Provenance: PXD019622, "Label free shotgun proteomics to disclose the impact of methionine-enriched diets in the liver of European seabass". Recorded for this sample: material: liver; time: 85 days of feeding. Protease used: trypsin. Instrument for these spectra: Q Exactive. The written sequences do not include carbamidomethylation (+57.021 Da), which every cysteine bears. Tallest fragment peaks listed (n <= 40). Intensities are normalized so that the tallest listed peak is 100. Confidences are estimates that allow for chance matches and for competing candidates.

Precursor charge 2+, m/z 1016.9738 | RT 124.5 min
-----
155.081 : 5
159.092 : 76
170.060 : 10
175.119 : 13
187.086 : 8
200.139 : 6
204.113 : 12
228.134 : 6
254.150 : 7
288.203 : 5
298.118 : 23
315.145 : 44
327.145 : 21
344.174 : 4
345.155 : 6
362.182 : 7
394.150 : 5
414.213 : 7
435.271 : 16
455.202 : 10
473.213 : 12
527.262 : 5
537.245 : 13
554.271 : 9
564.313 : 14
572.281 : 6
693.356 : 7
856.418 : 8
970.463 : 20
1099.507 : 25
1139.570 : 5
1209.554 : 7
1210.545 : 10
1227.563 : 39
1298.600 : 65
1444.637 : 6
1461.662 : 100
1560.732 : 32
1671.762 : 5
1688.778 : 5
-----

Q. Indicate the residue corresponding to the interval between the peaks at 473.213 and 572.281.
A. The spacing comes out at 99.068. That corresponds to valine (V), residue mass 99.068.

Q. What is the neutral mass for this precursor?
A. It is 2031.933 Da, since (m/z − 1.00728) × 2 gives that value.

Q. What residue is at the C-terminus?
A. Arginine [R].

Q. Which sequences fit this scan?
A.
1) GTWQVYAQENYEEFLR [99%]

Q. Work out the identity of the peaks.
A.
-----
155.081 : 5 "?"
159.092 : 76 "imm. W"
170.060 : 10 "?"
175.119 : 13 "y1"
187.086 : 8 "?"
200.139 : 6 "internal-QV-CO"
204.113 : 12 "?"
228.134 : 6 "internal-QV"
254.150 : 7 "?"
288.203 : 5 "y2"
298.118 : 23 "?"
315.145 : 44 "internal-WQ"
327.145 : 21 "b3-H2O"
344.174 : 4 "?"
345.155 : 6 "b3"
362.182 : 7 "?"
394.150 : 5 "?"
414.213 : 7 "internal-WQV"
435.271 : 16 "y3"
455.202 : 10 "b4-H2O"
473.213 : 12 "b4"
527.262 : 5 "?"
537.245 : 13 "?"
554.271 : 9 "b5-H2O"
564.313 : 14 "y4"
572.281 : 6 "b5"
693.356 : 7 "y5"
856.418 : 8 "y6"
970.463 : 20 "y7"
1099.507 : 25 "y8"
1139.570 : 5 "?"
1209.554 : 7 "y9-H2O"
1210.545 : 10 "y9-NH3"
1227.563 : 39 "y9"
1298.600 : 65 "y10"
1444.637 : 6 "y11-NH3"
1461.662 : 100 "y11"
1560.732 : 32 "y12"
1671.762 : 5 "y13-NH3"
1688.778 : 5 "y13"
-----